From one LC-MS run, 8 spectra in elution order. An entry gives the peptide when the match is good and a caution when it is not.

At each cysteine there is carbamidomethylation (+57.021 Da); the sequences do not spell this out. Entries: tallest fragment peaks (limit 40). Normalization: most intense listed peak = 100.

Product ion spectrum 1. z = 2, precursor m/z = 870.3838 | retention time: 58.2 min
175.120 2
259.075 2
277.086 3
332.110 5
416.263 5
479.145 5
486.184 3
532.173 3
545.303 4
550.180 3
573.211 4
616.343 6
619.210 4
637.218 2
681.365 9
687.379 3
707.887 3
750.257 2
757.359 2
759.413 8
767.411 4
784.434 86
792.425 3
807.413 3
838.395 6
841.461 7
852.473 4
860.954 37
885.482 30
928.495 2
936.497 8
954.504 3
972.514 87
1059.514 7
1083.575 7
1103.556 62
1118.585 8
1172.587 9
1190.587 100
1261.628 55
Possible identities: {"SDEM(ox)ASMSTPAAELQR": "99%"}
Chemical formula: C68H114N20O29S2
Theoretical neutral mass: 1738.7502 Da
Error: +1.6 ppm
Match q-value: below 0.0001
Order not shown by the fragments: S1-E3, L14-Q15
Annotation:
175.12  y1
259.08  int EM(ox)-H2O
277.09  int EM(ox)
332.11  b3
416.26  y3
479.15  b4
486.18  b5-CH4SO
532.17  b5-H2O
545.30  y4
550.18  b5
616.34  y5
619.21  b6-H2O
637.22  b6
687.38  y6
767.41  y7-NH3
784.43  y7
885.48  y8
954.50  y9-H2O
972.51  y9
1103.56  y10
1172.59  y11-H2O
1190.59  y11
1261.63  y12

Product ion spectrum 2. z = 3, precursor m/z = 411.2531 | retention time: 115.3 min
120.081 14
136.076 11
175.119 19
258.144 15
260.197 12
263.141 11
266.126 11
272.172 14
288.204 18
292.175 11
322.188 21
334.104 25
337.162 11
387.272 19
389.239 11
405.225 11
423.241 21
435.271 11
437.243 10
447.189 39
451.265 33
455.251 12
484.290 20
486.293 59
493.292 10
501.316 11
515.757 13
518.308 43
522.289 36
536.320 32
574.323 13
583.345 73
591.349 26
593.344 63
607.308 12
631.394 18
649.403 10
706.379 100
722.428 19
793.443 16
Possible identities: {"IAHLTLPPLEK": "99%"}
Chemical formula: C58H98N14O15
Theoretical neutral mass: 1230.7336 Da
Error: +3.1 ppm
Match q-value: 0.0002
Order not shown by the fragments: I1-H3, L9-K11
Annotation:
258.14  y2-H2O
292.18  y5²⁺
322.19  b3
389.24  y3
435.27  b4
437.24  int PPLE
486.29  y4
518.31  b5-H2O
536.32  b5
583.35  y5
631.39  b6-H2O
649.40  b6

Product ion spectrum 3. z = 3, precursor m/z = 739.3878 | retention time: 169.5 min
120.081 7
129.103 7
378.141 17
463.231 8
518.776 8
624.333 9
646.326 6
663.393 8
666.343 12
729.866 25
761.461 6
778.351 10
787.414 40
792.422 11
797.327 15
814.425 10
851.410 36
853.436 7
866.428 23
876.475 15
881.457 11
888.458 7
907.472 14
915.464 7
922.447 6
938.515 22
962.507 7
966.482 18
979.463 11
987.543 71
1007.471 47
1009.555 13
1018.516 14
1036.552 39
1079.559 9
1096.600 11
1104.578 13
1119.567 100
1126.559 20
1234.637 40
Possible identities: {"ADEGHWTPLLSAASAGHLGVVK": "60%"}
Annotation:
129.10  y1-H2O
797.33  b7
851.41  b17²⁺
979.46  a9
1007.47  b9
1096.60  y12

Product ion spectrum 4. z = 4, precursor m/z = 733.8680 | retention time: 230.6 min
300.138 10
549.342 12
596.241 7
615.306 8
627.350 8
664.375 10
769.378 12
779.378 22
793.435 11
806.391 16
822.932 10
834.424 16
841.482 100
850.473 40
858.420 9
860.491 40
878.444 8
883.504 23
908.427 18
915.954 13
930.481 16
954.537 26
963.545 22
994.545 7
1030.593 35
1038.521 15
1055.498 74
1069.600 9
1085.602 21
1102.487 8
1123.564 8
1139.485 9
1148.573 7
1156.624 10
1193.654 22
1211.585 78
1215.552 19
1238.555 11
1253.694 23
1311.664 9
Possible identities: {"EKDIEATAPFYYSSHYGLPVDVGFVK": "90%"}
Chemical formula: C138H198N30O41
Theoretical neutral mass: 2931.4331 Da
Error: +3.3 ppm
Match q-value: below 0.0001
Order not shown by the fragments: E1-E5, A6-A8, P9-F10, Y12-H15, G17-L18, P19-V20, V22-K26
Annotation:
549.34  y5
615.31  b5
664.38  y6
769.38  b7-H2O
834.42  y15²⁺
858.42  b8
860.49  y8
915.95  y16²⁺
1030.59  y10
1193.65  y11

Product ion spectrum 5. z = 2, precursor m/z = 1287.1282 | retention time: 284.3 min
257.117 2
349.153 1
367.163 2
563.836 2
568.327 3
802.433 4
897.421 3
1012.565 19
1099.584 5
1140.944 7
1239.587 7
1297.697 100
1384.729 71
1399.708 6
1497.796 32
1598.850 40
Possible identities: {"TEGPTESSGETLSPTSPLYAFFVR": "90%"}
Chemical formula: C115H173N27O40
Theoretical neutral mass: 2572.2333 Da
Error: +3.3 ppm
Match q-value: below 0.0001
Order not shown by the fragments: T1-E10, P14-T15, P17-L18, Y19-A20, F21-R24
Annotation:
367.16  b4-H2O
568.33  y4
802.43  y6
1012.57  y8
1099.58  y9
1297.70  y11
1384.73  y12
1497.80  y13
1598.85  y14

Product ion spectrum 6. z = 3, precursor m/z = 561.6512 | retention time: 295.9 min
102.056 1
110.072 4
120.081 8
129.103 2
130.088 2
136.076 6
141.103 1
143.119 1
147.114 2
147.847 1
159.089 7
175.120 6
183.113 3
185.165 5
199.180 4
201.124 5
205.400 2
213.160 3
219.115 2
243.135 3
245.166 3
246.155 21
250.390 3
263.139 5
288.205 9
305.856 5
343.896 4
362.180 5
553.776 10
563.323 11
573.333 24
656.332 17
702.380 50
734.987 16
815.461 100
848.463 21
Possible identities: {"VLQEADVIIEVLDAR": "99%"}
Chemical formula: C74H127N19O25
Theoretical neutral mass: 1681.9251 Da
Error: +4.0 ppm
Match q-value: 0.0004
Order not shown by the fragments: V1-L2, Q3-D6, V7-I8, V11-D13
Annotation:
102.06  E immonium
175.12  y1
185.17  a2
213.16  b2
243.14  int IE
246.16  y2
573.33  y5
656.33  b6
702.38  y6
815.46  y7

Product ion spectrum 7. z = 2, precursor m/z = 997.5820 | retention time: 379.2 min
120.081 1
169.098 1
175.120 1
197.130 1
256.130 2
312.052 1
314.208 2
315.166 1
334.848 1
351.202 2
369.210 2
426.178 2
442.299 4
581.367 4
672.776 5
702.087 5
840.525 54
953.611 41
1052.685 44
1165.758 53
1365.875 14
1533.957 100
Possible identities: {"EETTPASLLVLPALLALSR": "90%"}
Chemical formula: C90H156N22O28
Theoretical neutral mass: 1993.1459 Da
Error: +1.8 ppm
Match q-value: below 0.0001
Order not shown by the fragments: E1-T4, P5-A6, S7-L8, P12-S18
Annotation:
175.12  y1
256.13  int PAS
314.21  int SLL
369.21  int PASL
581.37  int PASLLV
840.53  y8
953.61  y9
1052.69  y10
1165.76  y11
1365.88  y13
1533.96  y15

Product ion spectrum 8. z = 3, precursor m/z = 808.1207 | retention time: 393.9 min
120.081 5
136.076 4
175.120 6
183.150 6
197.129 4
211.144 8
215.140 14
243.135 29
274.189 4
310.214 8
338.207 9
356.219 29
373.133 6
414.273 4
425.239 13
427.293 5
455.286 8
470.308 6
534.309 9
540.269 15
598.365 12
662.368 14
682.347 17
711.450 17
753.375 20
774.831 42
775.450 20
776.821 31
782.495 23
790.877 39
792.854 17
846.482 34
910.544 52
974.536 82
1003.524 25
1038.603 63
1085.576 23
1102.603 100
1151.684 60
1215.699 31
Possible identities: {"ELLVPLVDDAAALQQALQM(ox)LVR": "99%"}
Chemical formula: C107H184N28O33S
Theoretical neutral mass: 2421.3301 Da
Error: +4.2 ppm
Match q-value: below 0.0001
Order not shown by the fragments: E1-L2, P5-A12, M19-L20
Annotation:
175.12  y1
183.15  int PL-CO
197.13  int VP
211.14  int PL
215.14  a2
243.14  b2
274.19  y2
310.21  int LVP
338.21  b3-H2O
356.22  b3
373.13  int DDAA
425.24  int PLVD
427.29  a4
455.29  b4
470.31  y4-CH4SO
534.31  y4
540.27  int PLVDD
598.37  y5-CH4SO
662.37  y5
711.45  y6-CH4SO
775.45  y6
782.50  y7-CH4SO
846.48  y7
910.54  y8-CH4SO
974.54  y8
1038.60  y9-CH4SO
1085.58  y9-NH3
1102.60  y9
1215.70  y10

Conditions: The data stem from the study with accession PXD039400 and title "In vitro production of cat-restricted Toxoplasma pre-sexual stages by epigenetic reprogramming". The study's record names Homo sapiens and Toxoplasma gondii RH. Experimental condition: strain: RH AP2XII-1 mAID / AP2XI-2 mAID; material: infected human foreskin fibroblast cells; genotype: AP2XII-1 and AP2XI-2 conditional double knockdown (auxin-inducible degron); treatment: indole-3-acetic acid (AP2 depletion); time: 48 h; medium: DMEM with 10% fetal bovine serum. For digestion, trypsin was used. Analysis was carried out on Q Exactive HF.